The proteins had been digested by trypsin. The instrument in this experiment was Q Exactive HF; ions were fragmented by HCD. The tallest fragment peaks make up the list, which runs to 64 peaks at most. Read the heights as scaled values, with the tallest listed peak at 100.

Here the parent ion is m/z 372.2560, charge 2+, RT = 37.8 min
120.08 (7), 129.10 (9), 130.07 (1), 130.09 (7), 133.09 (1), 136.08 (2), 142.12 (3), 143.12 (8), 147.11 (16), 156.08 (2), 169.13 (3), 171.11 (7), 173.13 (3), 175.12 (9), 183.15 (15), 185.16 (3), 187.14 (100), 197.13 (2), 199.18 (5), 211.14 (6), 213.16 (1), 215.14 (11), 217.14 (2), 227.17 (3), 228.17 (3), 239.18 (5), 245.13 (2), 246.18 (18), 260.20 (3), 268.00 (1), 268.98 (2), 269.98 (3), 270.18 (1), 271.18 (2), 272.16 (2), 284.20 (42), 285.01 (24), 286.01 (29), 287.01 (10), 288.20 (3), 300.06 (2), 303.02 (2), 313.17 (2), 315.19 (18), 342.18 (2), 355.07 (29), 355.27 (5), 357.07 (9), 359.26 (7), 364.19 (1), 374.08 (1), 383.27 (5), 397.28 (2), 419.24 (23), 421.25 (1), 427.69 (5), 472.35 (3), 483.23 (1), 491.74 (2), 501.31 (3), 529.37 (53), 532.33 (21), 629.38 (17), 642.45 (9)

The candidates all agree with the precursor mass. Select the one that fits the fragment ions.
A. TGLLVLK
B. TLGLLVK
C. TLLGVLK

Option B. How many b and y ions match? 6 for A, 8 for B and 6 for C.

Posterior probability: 98%
Annotation: a2 = 187.14 | y5 = 529.37 | LGL internal = 284.20 | y2 = 246.18 | y1 = 147.11 | b2 = 215.14 | y1-18 = 129.10 | y6 = 642.45 | y3 = 359.26 | y1-17 = 130.09 | GLLV internal = 383.27 | y2-18 = 228.17 | y4 = 472.35 | b2-18 = 197.13 | LGLL internal = 397.28 | b3 = 272.16